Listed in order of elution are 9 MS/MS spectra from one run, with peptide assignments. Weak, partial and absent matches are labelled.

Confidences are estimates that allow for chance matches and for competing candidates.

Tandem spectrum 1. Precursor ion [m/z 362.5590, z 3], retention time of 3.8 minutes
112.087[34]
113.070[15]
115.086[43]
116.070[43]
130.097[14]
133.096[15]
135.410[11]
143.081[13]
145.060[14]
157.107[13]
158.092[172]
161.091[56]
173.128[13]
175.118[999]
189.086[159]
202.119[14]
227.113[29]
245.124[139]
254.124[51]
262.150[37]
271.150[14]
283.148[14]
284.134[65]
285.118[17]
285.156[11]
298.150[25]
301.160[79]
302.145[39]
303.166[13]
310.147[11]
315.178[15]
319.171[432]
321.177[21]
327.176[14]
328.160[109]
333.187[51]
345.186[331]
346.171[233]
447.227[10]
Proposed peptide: no confident match

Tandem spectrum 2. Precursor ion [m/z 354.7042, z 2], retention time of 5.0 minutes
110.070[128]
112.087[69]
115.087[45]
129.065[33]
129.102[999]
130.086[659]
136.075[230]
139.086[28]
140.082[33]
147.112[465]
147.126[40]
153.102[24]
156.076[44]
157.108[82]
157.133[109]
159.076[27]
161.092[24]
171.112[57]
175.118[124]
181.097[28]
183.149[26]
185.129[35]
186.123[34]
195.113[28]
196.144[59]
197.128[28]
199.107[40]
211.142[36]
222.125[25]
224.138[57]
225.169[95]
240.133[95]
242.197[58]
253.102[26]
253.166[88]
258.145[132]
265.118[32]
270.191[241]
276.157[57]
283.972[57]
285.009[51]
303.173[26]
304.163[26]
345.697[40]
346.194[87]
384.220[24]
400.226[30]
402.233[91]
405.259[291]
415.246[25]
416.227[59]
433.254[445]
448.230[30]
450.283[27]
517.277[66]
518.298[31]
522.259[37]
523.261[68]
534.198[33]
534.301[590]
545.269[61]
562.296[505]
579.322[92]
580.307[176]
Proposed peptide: unassigned

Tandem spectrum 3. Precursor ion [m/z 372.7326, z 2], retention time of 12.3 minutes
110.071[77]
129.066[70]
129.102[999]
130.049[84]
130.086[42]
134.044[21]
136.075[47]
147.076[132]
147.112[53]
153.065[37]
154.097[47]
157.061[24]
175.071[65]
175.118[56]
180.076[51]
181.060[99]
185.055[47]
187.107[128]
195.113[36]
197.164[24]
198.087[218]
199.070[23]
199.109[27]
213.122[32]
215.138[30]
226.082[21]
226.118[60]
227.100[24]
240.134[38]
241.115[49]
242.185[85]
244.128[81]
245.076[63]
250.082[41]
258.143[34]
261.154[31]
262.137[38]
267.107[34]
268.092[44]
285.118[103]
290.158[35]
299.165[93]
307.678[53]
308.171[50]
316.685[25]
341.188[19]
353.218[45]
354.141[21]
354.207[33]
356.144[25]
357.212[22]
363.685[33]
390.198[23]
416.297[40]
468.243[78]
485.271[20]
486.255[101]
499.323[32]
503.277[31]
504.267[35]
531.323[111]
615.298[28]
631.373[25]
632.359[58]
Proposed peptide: LKLGADK (confidence 80%)
Peak identities:
110.071[77] [n/a]
129.066[70] [n/a]
129.102[999] [y1-H2O]
130.049[84] [n/a]
130.086[42] [y1-NH3]
134.044[21] [n/a]
136.075[47] [n/a]
147.076[132] [n/a]
147.112[53] [y1]
153.065[37] [n/a]
154.097[47] [n/a]
157.061[24] [n/a]
175.071[65] [n/a]
175.118[56] [n/a]
180.076[51] [n/a]
181.060[99] [n/a]
185.055[47] [n/a]
187.107[128] [n/a]
195.113[36] [n/a]
197.164[24] [n/a]
198.087[218] [n/a]
199.070[23] [n/a]
199.109[27] [n/a]
213.122[32] [n/a]
215.138[30] [n/a]
226.082[21] [n/a]
226.118[60] [n/a]
227.100[24] [n/a]
240.134[38] [n/a]
241.115[49] [n/a]
242.185[85] [b2]
244.128[81] [y2-H2O]
245.076[63] [n/a]
250.082[41] [n/a]
258.143[34] [n/a]
261.154[31] [n/a]
262.137[38] [y2]
267.107[34] [n/a]
268.092[44] [n/a]
285.118[103] [n/a]
290.158[35] [n/a]
299.165[93] [n/a]
307.678[53] [y6-NH3^2+]
308.171[50] [n/a]
316.685[25] [n/a]
341.188[19] [n/a]
353.218[45] [n/a]
354.141[21] [n/a]
354.207[33] [n/a]
356.144[25] [n/a]
357.212[22] [n/a]
363.685[33] [n/a]
390.198[23] [y4]
416.297[40] [n/a]
468.243[78] [n/a]
485.271[20] [y5-H2O]
486.255[101] [y5-NH3]
499.323[32] [n/a]
503.277[31] [y5]
504.267[35] [n/a]
531.323[111] [n/a]
615.298[28] [n/a]
631.373[25] [y6]
632.359[58] [n/a]

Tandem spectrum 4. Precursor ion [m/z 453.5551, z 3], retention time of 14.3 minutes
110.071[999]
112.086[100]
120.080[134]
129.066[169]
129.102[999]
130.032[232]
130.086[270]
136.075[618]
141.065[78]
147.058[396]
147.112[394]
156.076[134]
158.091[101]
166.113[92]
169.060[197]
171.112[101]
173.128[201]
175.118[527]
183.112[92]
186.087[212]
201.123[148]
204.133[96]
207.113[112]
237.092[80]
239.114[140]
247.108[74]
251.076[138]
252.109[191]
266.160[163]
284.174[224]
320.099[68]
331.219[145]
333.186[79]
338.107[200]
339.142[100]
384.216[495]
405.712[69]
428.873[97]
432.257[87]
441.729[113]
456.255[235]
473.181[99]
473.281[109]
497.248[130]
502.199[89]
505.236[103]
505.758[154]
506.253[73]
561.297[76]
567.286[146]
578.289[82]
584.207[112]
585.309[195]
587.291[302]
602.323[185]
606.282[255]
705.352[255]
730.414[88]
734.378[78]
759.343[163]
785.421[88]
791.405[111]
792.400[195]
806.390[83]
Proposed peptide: GQYQDHAIDRR (confidence 90%)
Peak identities:
110.071[999] [immonium H]
112.086[100] [immonium R-NH3]
120.080[134] [n/a]
129.066[169] [n/a]
129.102[999] [n/a]
130.032[232] [n/a]
130.086[270] [n/a]
136.075[618] [immonium Y]
141.065[78] [n/a]
147.058[396] [n/a]
147.112[394] [n/a]
156.076[134] [n/a]
158.091[101] [a2]
166.113[92] [y2^2+]
169.060[197] [b2-NH3]
171.112[101] [n/a]
173.128[201] [n/a]
175.118[527] [y1]
183.112[92] [n/a]
186.087[212] [b2]
201.123[148] [n/a]
204.133[96] [n/a]
207.113[112] [n/a]
237.092[80] [n/a]
239.114[140] [n/a]
247.108[74] [n/a]
251.076[138] [n/a]
252.109[191] [n/a]
266.160[163] [n/a]
284.174[224] [n/a]
320.099[68] [n/a]
331.219[145] [y2]
333.186[79] [n/a]
338.107[200] [n/a]
339.142[100] [n/a]
384.216[495] [y6^2+]
405.712[69] [n/a]
428.873[97] [n/a]
432.257[87] [n/a]
441.729[113] [y7^2+]
456.255[235] [internal-AIDR]
473.181[99] [n/a]
473.281[109] [n/a]
497.248[130] [y8-NH3^2+]
502.199[89] [n/a]
505.236[103] [n/a]
505.758[154] [y8^2+]
506.253[73] [n/a]
561.297[76] [n/a]
567.286[146] [n/a]
578.289[82] [y9-H2O^2+]
584.207[112] [n/a]
585.309[195] [n/a]
587.291[302] [y9^2+]
602.323[185] [n/a]
606.282[255] [n/a]
705.352[255] [n/a]
730.414[88] [n/a]
734.378[78] [n/a]
759.343[163] [n/a]
785.421[88] [n/a]
791.405[111] [n/a]
792.400[195] [n/a]
806.390[83] [n/a]

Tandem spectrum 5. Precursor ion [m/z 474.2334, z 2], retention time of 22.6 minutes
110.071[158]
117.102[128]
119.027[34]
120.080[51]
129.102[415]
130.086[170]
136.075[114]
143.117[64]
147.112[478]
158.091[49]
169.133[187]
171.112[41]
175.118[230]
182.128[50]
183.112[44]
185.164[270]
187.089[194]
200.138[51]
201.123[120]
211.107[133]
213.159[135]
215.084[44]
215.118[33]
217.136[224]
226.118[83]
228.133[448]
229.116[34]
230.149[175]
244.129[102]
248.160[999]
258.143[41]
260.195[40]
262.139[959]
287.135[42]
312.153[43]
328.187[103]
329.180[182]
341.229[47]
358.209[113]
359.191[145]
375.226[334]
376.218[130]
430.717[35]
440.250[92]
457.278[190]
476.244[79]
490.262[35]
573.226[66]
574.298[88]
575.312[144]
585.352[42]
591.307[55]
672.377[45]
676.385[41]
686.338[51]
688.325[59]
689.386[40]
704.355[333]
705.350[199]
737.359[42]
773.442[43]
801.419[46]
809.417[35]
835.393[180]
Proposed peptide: no peptide assigned

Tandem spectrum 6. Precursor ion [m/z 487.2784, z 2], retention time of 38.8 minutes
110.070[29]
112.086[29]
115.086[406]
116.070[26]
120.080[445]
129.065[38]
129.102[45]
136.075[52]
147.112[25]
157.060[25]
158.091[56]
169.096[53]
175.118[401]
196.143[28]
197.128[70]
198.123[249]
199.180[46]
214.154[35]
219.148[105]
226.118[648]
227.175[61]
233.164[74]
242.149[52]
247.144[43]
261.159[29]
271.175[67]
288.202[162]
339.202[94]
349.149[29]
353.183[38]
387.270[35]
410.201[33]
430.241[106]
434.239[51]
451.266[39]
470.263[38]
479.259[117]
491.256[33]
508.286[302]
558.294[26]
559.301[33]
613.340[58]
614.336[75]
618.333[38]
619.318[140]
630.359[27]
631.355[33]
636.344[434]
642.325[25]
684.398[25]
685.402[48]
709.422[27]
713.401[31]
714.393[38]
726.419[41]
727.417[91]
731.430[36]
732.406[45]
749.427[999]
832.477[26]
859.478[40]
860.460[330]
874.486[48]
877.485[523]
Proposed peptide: no peptide assigned

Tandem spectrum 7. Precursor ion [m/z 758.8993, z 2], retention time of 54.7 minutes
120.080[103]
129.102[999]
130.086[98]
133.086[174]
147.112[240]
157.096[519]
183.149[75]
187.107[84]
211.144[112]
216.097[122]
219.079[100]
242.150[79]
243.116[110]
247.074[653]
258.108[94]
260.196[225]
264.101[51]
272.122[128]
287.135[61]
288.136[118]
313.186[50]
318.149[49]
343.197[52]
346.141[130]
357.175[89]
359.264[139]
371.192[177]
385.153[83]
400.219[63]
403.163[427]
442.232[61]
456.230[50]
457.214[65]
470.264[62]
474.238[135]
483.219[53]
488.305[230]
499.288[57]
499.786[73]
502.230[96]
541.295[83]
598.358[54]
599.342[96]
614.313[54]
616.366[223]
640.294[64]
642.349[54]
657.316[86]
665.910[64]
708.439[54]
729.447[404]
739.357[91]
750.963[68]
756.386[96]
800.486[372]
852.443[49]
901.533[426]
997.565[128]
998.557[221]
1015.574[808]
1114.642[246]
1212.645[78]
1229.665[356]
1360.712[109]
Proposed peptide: unassigned

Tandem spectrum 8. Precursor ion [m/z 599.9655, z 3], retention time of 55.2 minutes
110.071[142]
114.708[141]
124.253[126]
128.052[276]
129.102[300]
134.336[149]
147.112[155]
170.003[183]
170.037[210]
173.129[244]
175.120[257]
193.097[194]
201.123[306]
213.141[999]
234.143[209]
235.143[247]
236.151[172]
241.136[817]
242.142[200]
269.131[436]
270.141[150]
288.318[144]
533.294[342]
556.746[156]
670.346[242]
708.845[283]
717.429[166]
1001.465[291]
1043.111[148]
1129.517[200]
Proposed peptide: unknown

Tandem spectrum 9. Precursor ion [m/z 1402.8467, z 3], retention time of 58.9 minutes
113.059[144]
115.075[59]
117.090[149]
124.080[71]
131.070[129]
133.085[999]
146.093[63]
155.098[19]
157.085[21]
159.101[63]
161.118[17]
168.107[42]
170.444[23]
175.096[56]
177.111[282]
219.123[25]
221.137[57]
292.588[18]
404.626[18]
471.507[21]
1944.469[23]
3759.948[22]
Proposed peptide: unassigned

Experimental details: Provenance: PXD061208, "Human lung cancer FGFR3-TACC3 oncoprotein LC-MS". Taxon: Homo sapiens. Recorded for this sample: strain: A549; material: cell lysate immunoprecipitate; genotype: FGFR3 overexpression; extract: anti-FLAG immunoprecipitation. Proteins were digested with trypsin. These are HCD spectra acquired on Orbitrap Exploris 480.